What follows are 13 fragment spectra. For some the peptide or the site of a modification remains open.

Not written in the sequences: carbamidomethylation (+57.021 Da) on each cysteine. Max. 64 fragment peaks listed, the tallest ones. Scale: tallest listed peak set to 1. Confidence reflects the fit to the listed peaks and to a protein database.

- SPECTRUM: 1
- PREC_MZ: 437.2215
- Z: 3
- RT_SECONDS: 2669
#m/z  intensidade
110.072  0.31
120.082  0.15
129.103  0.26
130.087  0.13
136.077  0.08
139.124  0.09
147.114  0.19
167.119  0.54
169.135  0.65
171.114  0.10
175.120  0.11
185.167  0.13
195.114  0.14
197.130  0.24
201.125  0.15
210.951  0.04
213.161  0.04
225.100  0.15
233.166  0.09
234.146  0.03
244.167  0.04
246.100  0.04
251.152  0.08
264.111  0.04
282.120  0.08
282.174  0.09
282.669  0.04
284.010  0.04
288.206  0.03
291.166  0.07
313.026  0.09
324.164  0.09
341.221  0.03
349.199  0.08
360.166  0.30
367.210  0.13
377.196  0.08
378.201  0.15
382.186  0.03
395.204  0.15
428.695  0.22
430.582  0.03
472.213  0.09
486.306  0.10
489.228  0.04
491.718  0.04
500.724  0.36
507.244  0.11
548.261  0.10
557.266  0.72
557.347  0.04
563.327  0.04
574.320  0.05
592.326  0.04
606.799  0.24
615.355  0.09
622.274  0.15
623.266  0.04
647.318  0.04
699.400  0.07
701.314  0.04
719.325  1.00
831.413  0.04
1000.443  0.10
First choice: PVIGSHPDESGSK
Confidence: firm
Monoisotopic mass: 1308.6310 Da
Backbone bonds with an ion: 12 of 12
From protein: DNA polymerase epsilon subunit 2 (POLE2, P56282)
Precursor neutral mass: 1308.643 Da
Peak identities: y1 +K at 147.114, y2 +S at 234.146, y3 +G at 291.166, y4 +S at 378.201, y5 +E at 507.244, y6 +D at 622.274, y7 +P at 719.325, y7++ at 360.166, y8++ +H at 428.695, y9++ +S at 472.213, y10 +G at 1000.443, y10++ at 500.724, y11++ +I at 557.266, y12++ +V at 606.799, b2 +PV at 197.130, y1-H2O at 129.103, y1-NH3 at 130.087, y5-H2O at 489.228, y7-H2O at 701.314, y10-H2O++ at 491.718, y11-H2O++ at 548.261, a2 at 169.135, int IG at 171.114, int VI-CO at 185.167, int VI at 213.161, int SH at 225.100, int GSH-H2O at 264.111, int GSH at 282.120, int IGSH at 395.204, immonium H at 110.072

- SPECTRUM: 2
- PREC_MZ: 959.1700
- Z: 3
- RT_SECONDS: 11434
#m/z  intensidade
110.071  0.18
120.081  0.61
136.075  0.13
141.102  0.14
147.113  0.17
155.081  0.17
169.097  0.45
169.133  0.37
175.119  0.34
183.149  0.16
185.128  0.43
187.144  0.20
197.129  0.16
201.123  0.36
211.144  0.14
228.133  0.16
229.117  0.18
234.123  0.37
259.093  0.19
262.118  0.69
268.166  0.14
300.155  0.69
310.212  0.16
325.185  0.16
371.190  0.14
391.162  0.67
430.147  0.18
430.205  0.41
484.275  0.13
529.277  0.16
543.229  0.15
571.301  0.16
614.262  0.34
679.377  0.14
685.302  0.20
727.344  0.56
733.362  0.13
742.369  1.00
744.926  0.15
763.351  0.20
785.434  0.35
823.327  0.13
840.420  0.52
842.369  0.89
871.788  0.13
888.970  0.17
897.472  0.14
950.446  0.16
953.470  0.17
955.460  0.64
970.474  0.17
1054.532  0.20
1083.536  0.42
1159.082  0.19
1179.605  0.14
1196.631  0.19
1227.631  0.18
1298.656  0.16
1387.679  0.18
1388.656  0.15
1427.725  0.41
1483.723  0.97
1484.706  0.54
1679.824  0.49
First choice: IADLAGNSEVILPVPAFNVIN(deam)GGSHAGNK
Confidence: good
Monoisotopic mass: 2874.4876 Da
Backbone bonds with an ion: 12 of 28
From protein: Alpha-enolase (ENO1, P06733)
Precursor neutral mass: 2874.488 Da
Peak identities: y1 +K at 147.113, y8 at 727.344, y9 +N(deam) at 842.369, y10 +I at 955.460, y11 +V at 1054.532, y15 at 1483.723, y17 +PV at 1679.824, y17++ at 840.420, b2 +IA at 185.128, b3 +D at 300.155, b5 +LA at 484.275, b8 +GNS at 742.369, b10 +EV at 970.474, b12 +IL at 1196.631, y15-H2O++ at 733.362, y23-H2O++ at 1159.082, b10-NH3 at 953.470, b12-NH3 at 1179.605, int PA-CO at 141.102, int PA at 169.097, int PV-CO at 169.133, int LP-CO at 183.149, int PV at 197.129, int DL-CO at 201.123, int LP at 211.144, int DL at 229.117, int FN-CO at 234.123, int FN at 262.118, int VPA at 268.166, int LPV at 310.212, int ADLA at 371.190, int PAFN at 430.205, int PAFNV at 529.277, immonium H at 110.071, immonium F at 120.081

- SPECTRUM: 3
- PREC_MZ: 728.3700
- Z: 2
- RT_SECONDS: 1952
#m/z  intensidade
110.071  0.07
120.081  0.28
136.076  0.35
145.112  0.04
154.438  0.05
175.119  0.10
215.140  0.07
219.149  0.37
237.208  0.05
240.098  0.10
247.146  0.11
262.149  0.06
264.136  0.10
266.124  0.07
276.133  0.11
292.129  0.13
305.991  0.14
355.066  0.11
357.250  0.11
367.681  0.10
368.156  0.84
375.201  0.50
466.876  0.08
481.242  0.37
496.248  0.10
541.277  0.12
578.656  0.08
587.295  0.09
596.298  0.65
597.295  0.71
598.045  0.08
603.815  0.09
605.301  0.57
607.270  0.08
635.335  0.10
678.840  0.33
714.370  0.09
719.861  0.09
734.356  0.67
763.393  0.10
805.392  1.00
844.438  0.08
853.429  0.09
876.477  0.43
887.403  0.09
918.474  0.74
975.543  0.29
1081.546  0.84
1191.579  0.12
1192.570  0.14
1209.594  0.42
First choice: VFQYLAHTYASR
Confidence: firm
Monoisotopic mass: 1454.7306 Da
Backbone bonds with an ion: 10 of 11
From protein: Carboxypeptidase M (CPM, P14384)
Precursor neutral mass: 1454.725 Da
Peak identities: y1 +R at 175.119, y2 +S at 262.149, y4 +YA at 496.248, y5 +T at 597.295, y6 +H at 734.356, y6++ at 367.681, y7 +A at 805.392, y8 +L at 918.474, y9 +Y at 1081.546, y9++ at 541.277, y10 +Q at 1209.594, y10++ at 605.301, y11++ +F at 678.840, b2 +VF at 247.146, b3 +Q at 375.201, y10-H2O at 1191.579, y10-NH3 at 1192.570, y10-H2O++ at 596.298, a2 at 219.149, precursor-NH3++ at 719.861, int QY-CO at 264.136, int FQ at 276.133, int QY at 292.129, immonium H at 110.071, immonium F at 120.081, immonium Y at 136.076

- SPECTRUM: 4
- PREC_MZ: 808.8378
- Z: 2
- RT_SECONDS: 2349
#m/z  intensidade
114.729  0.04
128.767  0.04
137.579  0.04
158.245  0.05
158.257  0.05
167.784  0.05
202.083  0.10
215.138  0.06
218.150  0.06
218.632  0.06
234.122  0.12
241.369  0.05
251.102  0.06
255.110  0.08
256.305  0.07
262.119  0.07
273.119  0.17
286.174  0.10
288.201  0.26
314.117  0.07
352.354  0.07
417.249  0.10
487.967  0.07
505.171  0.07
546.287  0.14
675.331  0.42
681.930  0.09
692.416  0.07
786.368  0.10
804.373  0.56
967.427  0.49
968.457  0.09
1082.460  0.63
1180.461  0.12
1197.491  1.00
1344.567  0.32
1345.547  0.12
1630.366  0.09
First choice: ASNFDDYEEEELR
Confidence: firm
Monoisotopic mass: 1615.6638 Da
Backbone bonds with an ion: 9 of 12
From protein: cAMP-dependent protein kinase catalytic subunit gamma (PRKACG, P22612)
Precursor neutral mass: 1615.661 Da
Peak identities: y2 +LR at 288.201, y3 +E at 417.249, y4 +E at 546.287, y5 +E at 675.331, y6 +E at 804.373, y7 +Y at 967.427, y8 +D at 1082.460, y9 +D at 1197.491, y10 +F at 1344.567, b3 +ASN at 273.119, y6-H2O at 786.368, y9-NH3 at 1180.461, b3-H2O at 255.110, int SN at 202.083, int NF-CO at 234.122, int NF at 262.119

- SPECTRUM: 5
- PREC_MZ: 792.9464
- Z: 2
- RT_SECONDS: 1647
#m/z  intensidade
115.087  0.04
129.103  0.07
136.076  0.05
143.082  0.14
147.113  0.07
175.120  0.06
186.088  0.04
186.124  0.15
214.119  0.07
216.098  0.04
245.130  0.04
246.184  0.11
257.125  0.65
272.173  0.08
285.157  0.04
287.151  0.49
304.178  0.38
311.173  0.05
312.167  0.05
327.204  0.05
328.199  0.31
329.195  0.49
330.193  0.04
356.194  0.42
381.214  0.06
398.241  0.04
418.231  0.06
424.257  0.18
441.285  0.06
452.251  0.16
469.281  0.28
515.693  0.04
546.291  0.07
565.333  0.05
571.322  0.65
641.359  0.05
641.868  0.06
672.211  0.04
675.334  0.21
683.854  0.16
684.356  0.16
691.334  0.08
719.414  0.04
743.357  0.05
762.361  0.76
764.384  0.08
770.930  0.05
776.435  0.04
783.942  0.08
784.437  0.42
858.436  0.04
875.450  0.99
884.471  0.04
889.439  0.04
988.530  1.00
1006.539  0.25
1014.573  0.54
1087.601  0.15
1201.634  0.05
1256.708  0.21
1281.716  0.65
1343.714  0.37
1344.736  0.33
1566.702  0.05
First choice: IKAANVLLSEQGDVK
Confidence: good
Monoisotopic mass: 1583.8883 Da
Backbone bonds with an ion: 11 of 14
Precursor neutral mass: 1583.878 Da
Peak identities: y1 +K at 147.113, y2 +V at 246.184, y4 +GD at 418.231, y5 +Q at 546.291, y6 +E at 675.334, y7 +S at 762.361, y8 +L at 875.450, y9 +L at 988.530, y10 +V at 1087.601, y11 +N at 1201.634, y13 +AA at 1343.714, y1-H2O at 129.103, y8-NH3 at 858.436, precursor-H2O++ at 783.942, precursor-NH3++ at 784.437, int AAN at 257.125, int ANV at 285.157, int NVL at 327.204, int AANV at 356.194, int ANVL at 398.241

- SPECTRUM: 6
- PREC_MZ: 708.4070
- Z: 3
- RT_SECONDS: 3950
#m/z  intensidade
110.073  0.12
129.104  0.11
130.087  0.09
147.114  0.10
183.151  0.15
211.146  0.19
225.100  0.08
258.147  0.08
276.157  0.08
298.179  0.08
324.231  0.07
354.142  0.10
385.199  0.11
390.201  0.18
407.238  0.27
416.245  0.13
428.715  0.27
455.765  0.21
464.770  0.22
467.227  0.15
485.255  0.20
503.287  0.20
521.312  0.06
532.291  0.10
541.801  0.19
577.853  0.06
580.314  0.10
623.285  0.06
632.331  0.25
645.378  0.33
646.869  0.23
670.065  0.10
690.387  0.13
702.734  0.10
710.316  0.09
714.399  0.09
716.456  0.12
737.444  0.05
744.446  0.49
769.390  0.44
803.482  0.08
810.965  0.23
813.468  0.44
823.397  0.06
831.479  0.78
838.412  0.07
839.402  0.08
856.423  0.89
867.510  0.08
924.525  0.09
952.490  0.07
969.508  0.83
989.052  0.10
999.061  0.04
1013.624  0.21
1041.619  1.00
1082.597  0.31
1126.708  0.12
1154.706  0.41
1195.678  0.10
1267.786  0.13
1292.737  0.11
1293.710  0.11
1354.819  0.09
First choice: DRLFLVSPLIISHEINQ(deam)K
Confidence: firm
Monoisotopic mass: 2122.1786 Da
Backbone bonds with an ion: 15 of 17
From protein: G protein-activated inward rectifier potassium channel 4 (KCNJ5, P48544)
Precursor neutral mass: 2122.199 Da
Peak identities: y1 +K at 147.114, y2 +Q(deam) at 276.157, y3 +N at 390.201, y4 +I at 503.287, y5 +E at 632.331, y6 +H at 769.390, y6++ at 385.199, y7 +S at 856.423, y7++ at 428.715, y8 +I at 969.508, y8++ at 485.255, y9 +I at 1082.597, y9++ at 541.801, y10 +L at 1195.678, y11 +P at 1292.737, y11++ at 646.869, y12++ +S at 690.387, y17+++ at 670.065, b4 at 532.291, b5 +L at 645.378, b6 +V at 744.446, b7 +S at 831.479, b7++ at 416.245, b8++ +P at 464.770, b9 +L at 1041.619, b9++ at 521.312, b10 +I at 1154.706, b10++ at 577.853, b11 +I at 1267.786, b12 +S at 1354.819, b14++ +HE at 810.965, b15++ +I at 867.510, b16++ +N at 924.525, b17++ +Q(deam) at 989.052, y1-H2O at 129.104, y1-NH3 at 130.087, y2-H2O at 258.147, y7-H2O at 838.412, y7-NH3 at 839.402, y8-NH3 at 952.490, b7-H2O at 813.468, b7-H2O++ at 407.238, b8-H2O++ at 455.765, b13-H2O++ at 737.444, a6 at 716.456, a7 at 803.482, a9 at 1013.624, a10 at 1126.708, precursor-NH3+++ at 702.734, int PL-CO at 183.151, int PL at 211.146, int SH at 225.100, int SPL at 298.179, int PLI at 324.231, int SHE at 354.142, int ISHE at 467.227, immonium H at 110.073

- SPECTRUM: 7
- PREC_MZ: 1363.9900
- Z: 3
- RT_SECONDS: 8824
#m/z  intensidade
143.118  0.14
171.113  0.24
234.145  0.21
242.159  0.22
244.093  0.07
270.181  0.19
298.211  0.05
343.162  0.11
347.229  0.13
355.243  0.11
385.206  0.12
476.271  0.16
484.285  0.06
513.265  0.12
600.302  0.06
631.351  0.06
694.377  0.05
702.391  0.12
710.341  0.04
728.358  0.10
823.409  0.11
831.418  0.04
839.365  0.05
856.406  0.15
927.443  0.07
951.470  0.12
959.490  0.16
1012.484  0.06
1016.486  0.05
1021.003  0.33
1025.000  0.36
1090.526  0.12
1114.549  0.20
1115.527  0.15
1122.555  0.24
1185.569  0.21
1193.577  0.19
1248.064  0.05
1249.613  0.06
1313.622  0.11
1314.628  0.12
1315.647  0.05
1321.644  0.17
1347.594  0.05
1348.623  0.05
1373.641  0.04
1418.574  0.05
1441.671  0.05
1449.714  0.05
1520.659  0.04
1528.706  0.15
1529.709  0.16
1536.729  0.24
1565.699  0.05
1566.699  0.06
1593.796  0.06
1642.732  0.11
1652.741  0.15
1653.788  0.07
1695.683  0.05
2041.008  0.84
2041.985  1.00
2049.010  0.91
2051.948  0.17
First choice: KGDYFRYLSEVASGDNKQTTVSNSQQAYQEAFEISK selected as M+1
Confidence: tentative
Other candidates: KGDYFRYLSEVASGDNKQTTVSN(deam)SQQAYQEAFEISK (speculative); KGDYFRYLSEVASGDN(deam)KQTTVSNSQQAYQEAFEISK (speculative); KGDYFRYLSEVASGDNKQTTVSNSQ(deam)QAYQEAFEISK (speculative)
Precursor neutral mass: 4088.948 Da (M+1 peak)
Peak identities (first sequence): y2 +SK at 234.145, y3 +I at 347.229, y4 +E at 476.271, y6 +AF at 694.377, y7 +E at 823.409, y8 +Q at 951.470, y9 +Y at 1114.549, y10 +A at 1185.569, y11 +Q at 1313.622, y12 +Q at 1441.671, y13 +S at 1528.706, y14 +N at 1642.732, y15-H2O++ at 856.406, y22-H2O++ at 1249.613, y24-H2O++ at 1321.644, y30-H2O++ at 1652.741, b8-H2O++ at 513.265, b18-H2O at 2041.008, b18-NH3 at 2041.985, b18-H2O++ at 1021.003, b24-H2O++ at 1315.647, int VA-CO at 143.118, int VA at 171.113, y11 iso1 at 1314.628, y13 iso1 at 1529.709

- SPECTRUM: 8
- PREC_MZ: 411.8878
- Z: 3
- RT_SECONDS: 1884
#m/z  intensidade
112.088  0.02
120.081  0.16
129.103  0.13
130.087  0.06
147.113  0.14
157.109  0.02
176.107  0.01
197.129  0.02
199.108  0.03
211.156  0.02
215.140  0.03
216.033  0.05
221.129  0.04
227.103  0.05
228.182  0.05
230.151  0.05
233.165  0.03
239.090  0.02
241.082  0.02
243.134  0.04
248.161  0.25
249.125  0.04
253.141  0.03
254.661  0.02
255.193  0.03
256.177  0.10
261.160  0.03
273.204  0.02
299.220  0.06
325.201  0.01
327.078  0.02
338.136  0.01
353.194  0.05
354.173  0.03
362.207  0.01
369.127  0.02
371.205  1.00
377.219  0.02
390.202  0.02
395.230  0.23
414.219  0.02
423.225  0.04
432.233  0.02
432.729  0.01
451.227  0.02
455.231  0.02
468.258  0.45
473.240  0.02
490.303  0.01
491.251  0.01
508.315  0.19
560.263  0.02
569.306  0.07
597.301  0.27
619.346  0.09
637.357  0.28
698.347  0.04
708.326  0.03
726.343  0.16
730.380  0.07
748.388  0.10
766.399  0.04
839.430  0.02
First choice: RVDPEELFTK
Confidence: firm
Monoisotopic mass: 1232.6401 Da
Backbone bonds with an ion: 8 of 9
From protein: Serine/threonine-protein kinase 25 (STK25, O00506)
Precursor neutral mass: 1232.642 Da
Peak identities: y1 +K at 147.113, y2 +T at 248.161, y3 +F at 395.230, y4 +L at 508.315, y4++ at 254.661, y5 +E at 637.357, y6 +E at 766.399, y7++ +P at 432.233, b2 +RV at 256.177, b3 +D at 371.205, b4 +P at 468.258, b5 +E at 597.301, b6 +E at 726.343, b7 +L at 839.430, y1-H2O at 129.103, y1-NH3 at 130.087, y2-H2O at 230.151, y3-H2O at 377.219, y4-H2O at 490.303, y5-H2O at 619.346, y6-H2O at 748.388, y7-H2O++ at 423.225, b3-H2O at 353.194, b4-NH3 at 451.227, b6-H2O at 708.326, a2 at 228.182, a5 at 569.306, a6 at 698.347, int PE-CO at 199.108, int EL-CO at 215.140, int FT-CO at 221.129, int PE at 227.103, int LF-CO at 233.165, int EL at 243.134, int FT at 249.125, int LF at 261.160, int LFT at 362.207, int ELF at 390.202, int ELFT at 491.251, immonium R-NH3 at 112.088, immonium F at 120.081

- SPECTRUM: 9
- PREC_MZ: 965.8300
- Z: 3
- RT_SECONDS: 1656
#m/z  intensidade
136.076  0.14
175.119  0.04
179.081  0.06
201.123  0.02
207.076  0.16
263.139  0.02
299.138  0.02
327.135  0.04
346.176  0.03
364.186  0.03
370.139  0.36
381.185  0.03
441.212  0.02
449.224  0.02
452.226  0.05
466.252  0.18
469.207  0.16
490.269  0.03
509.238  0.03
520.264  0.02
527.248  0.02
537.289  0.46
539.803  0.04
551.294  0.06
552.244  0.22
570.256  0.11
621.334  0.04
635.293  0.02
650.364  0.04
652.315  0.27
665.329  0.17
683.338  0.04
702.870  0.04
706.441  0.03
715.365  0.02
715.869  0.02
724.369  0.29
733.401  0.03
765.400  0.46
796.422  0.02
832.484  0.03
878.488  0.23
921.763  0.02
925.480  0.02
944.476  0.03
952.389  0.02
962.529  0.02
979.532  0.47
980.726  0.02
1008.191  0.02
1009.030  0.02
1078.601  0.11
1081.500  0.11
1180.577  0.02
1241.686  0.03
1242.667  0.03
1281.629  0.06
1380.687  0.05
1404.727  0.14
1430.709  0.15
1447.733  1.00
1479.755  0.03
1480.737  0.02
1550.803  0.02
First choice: (carb)-IDISLWKFETSKYYVTIIDAPGHR
Confidence: good
Monoisotopic mass: 2894.4967 Da
Backbone bonds with an ion: 11 of 23
Precursor neutral mass: 2894.468 Da
Peak identities: y1 +R at 175.119, y4 +PGH at 466.252, y5 +A at 537.289, y6 +D at 652.315, y7 +I at 765.400, y8 +I at 878.488, y9 +T at 979.532, y9++ at 490.269, y10 +V at 1078.601, y10++ at 539.803, y11++ +Y at 621.334, y12 +Y at 1404.727, y12++ at 702.870, y16++ at 925.480, y4-NH3 at 449.224, y5-NH3 at 520.264, y6-NH3 at 635.293, int IS at 201.123, int YV at 263.139, int YY-CO at 299.138, int YY at 327.135, int YVT-H2O at 346.176, int YVT at 364.186, int YYVT at 527.248, immonium Y at 136.076

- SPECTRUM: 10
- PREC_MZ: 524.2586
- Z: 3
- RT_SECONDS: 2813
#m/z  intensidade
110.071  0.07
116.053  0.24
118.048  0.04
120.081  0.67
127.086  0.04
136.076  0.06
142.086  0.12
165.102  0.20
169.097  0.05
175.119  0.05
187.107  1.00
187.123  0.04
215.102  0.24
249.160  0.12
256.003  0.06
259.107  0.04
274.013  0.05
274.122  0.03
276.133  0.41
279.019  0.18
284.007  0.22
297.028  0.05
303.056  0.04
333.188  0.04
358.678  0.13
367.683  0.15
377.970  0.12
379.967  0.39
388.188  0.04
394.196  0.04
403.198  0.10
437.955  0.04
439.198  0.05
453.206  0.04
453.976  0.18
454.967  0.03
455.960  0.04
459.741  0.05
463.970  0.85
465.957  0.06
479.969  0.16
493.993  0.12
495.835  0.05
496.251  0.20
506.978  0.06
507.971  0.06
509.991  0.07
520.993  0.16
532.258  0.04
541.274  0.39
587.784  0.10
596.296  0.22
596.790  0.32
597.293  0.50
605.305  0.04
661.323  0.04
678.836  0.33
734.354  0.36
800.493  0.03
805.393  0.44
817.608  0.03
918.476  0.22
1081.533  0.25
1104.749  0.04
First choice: DVFQYLAHTYASR
Confidence: firm
Monoisotopic mass: 1569.7576 Da
Backbone bonds with an ion: 10 of 12
From protein: Carboxypeptidase M (CPM, P14384)
Precursor neutral mass: 1569.754 Da
Peak identities: y1 +R at 175.119, y3 +AS at 333.188, y4 +Y at 496.251, y5 +T at 597.293, y6 +H at 734.354, y6++ at 367.683, y7 +A at 805.393, y7++ at 403.198, y8 +L at 918.476, y8++ at 459.741, y9 +Y at 1081.533, y9++ at 541.274, y10++ +Q at 605.305, y11++ +F at 678.836, b2 +DV at 215.102, y6-H2O++ at 358.678, y7-H2O++ at 394.196, y10-H2O++ at 596.296, y10-NH3++ at 596.790, a2 at 187.107, int FQ at 276.133, int FQY at 439.198, immonium H at 110.071, immonium F at 120.081, immonium Y at 136.076

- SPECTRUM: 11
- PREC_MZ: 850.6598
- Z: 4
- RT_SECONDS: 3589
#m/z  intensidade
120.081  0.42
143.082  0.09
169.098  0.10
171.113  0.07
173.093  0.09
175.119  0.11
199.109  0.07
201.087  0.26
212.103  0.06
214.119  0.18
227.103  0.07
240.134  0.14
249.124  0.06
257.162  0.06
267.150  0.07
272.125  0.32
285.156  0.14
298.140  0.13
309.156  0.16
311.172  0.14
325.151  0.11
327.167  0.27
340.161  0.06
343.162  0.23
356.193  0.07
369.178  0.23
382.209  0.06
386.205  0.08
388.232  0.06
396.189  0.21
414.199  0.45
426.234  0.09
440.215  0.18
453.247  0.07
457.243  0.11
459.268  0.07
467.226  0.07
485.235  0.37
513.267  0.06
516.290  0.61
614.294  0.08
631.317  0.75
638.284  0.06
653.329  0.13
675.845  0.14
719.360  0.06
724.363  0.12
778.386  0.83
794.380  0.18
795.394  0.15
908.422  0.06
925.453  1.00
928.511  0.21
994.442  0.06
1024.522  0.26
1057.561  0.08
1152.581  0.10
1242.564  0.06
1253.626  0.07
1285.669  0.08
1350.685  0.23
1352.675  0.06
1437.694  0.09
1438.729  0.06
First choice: AEAAAAPAAASGPNQMSFTFASPTQVFFN(deam)GANVR
Confidence: firm
Monoisotopic mass: 3398.5990 Da
Backbone bonds with an ion: 20 of 33
From protein: ATP synthase F(1) complex subunit delta, mitochondrial (ATP5F1D, P30049)
Precursor neutral mass: 3398.610 Da
Peak identities: y1 +R at 175.119, y3 +NV at 388.232, y4 +A at 459.268, y5 +G at 516.290, y6 +N(deam) at 631.317, y7 +F at 778.386, y8 +F at 925.453, y9 +V at 1024.522, y10 +Q at 1152.581, y11 +T at 1253.626, y12 +P at 1350.685, y12++ at 675.845, y13++ +S at 719.360, b2 +AE at 201.087, b3 +A at 272.125, b4 +A at 343.162, b5 +A at 414.199, b6 +A at 485.235, b8 +PA at 653.329, b9 +A at 724.363, b10 +A at 795.394, y2-NH3 at 257.162, y6-NH3 at 614.294, y8-NH3 at 908.422, b4-H2O at 325.151, b5-H2O at 396.189, b6-H2O at 467.226, a2 at 173.093, a5 at 386.205, a6 at 457.243, int AA at 143.082, int AP at 169.098, int PT-CO at 171.113, int PT at 199.109, int PN at 212.103, int NV at 214.119, int AAP at 240.134, int FT at 249.124, int ANV at 285.156, int PTQ-H2O at 309.156, int AAAP at 311.172, int PTQ at 327.167, int PNQ at 340.161, int PTQV at 426.234, immonium F at 120.081

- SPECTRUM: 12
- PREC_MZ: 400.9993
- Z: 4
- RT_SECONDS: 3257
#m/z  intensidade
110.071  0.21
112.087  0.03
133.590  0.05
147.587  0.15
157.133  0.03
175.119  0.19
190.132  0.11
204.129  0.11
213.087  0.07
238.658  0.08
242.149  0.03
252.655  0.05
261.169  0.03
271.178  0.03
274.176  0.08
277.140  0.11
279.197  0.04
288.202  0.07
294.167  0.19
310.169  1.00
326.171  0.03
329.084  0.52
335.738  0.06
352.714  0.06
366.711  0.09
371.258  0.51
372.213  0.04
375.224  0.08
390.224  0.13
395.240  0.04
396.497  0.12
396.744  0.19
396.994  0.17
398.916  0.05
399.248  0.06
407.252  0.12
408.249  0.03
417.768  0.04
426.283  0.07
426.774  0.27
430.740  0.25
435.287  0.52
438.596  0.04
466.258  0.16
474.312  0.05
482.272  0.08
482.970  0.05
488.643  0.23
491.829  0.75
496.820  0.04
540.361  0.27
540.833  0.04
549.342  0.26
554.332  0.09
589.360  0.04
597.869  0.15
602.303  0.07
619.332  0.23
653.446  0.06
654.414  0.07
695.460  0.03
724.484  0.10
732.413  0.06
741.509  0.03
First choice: HRLPDLQAILRRI
Confidence: firm
Monoisotopic mass: 1599.9685 Da
Backbone bonds with an ion: 10 of 12
From protein: NCK-interacting protein with SH3 domain (NCKIPSD, Q9NZQ3)
Precursor neutral mass: 1599.968 Da
Peak identities: y2 +RI at 288.202, y4++ +LR at 279.197, y5++ +I at 335.738, y6 +A at 741.509, y6++ at 371.258, y7++ +Q at 435.287, y8++ +L at 491.829, y9++ +D at 549.342, y10++ +P at 597.869, y10+++ at 398.916, y11++ +L at 654.414, y12+++ +R at 488.643, b2 +HR at 294.167, b2++ at 147.587, b3 +L at 407.252, b3++ at 204.129, b4++ +P at 252.655, b5 +D at 619.332, b5++ at 310.169, b6 +L at 732.413, b6++ at 366.711, b7++ +Q at 430.740, b8++ +A at 466.258, b11+++ +ILR at 438.596, y2-NH3 at 271.178, y4-NH3 at 540.361, y5-NH3 at 653.446, y6-NH3 at 724.484, y7-NH3++ at 426.774, y9-NH3++ at 540.833, y10-NH3++ at 589.360, b2-NH3 at 277.140, b3-NH3 at 390.224, b5-NH3 at 602.303, precursor-H2O++++ at 396.497, precursor-NH3++++ at 396.744, int PD at 213.087, int LQ at 242.149, int LPD at 326.171, int RLPD at 482.272, immonium H at 110.071, immonium R-NH3 at 112.087, precursor-NH3++++ iso1 at 396.994, y10+++ iso1 at 399.248

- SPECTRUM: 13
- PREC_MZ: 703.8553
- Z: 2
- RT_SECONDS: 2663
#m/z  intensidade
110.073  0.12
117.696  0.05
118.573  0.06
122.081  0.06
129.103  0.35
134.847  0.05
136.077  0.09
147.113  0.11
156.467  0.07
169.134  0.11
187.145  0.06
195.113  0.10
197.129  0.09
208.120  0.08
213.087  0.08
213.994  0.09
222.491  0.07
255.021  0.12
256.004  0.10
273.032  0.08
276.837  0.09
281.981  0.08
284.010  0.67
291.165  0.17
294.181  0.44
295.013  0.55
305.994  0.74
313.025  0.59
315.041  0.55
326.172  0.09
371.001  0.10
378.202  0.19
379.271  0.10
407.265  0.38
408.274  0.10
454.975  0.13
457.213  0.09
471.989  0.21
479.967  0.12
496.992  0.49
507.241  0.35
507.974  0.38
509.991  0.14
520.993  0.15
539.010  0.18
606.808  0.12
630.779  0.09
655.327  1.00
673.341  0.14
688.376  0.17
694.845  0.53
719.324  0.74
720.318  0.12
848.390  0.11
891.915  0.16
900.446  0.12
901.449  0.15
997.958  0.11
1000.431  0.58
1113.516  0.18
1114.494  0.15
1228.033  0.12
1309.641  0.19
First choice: PPVIGSHPDESGSK
Confidence: firm
Monoisotopic mass: 1405.6838 Da
Backbone bonds with an ion: 9 of 13
From protein: DNA polymerase epsilon subunit 2 (POLE2, P56282)
Precursor neutral mass: 1405.696 Da
Peak identities: y1 +K at 147.113, y3 +GS at 291.165, y4 +S at 378.202, y5 +E at 507.241, y7 +PD at 719.324, y10 +GSH at 1000.431, y11 +I at 1113.516, y13 +PV at 1309.641, y13++ at 655.327, b2 +PP at 195.113, b3 +V at 294.181, b4 +I at 407.265, b7 +GSH at 688.376, b9 +PD at 900.446, y1-H2O at 129.103, a4 at 379.271, precursor-H2O++ at 694.845, immonium H at 110.073

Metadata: Sample origin: Homo sapiens. Ions fragmented via HCD.